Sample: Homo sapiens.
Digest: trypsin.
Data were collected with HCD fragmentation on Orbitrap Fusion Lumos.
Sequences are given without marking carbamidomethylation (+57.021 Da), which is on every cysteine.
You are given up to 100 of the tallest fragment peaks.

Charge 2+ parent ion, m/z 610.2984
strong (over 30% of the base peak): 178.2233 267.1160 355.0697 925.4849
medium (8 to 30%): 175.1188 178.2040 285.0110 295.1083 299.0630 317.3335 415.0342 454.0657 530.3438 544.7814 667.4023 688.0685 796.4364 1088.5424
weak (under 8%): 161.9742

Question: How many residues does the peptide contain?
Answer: 8 amino acid residues.

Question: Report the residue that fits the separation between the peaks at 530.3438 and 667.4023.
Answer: A gap of 137.0585 fits histidine (H), residue mass 137.0589.

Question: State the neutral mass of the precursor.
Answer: 1218.582 Da = 2 × (m/z − 1.00728).

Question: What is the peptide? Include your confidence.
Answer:
* MYEEHLK[+114.0429]R | 0.99

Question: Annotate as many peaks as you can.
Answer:
* 175.1188 = y1
* 267.1160 = a2
* 295.1083 = b2
* 530.3438 = y3
* 544.7814 = y7++
* 667.4023 = y4
* 796.4364 = y5
* 925.4849 = y6
* 1088.5424 = y7

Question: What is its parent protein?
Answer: Enhancer of rudimentary homolog (ERH, P84090), residues 35 to 42.

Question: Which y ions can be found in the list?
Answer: y1, y3, y4, y5, y6 and y7.

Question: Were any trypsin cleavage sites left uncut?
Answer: Zero.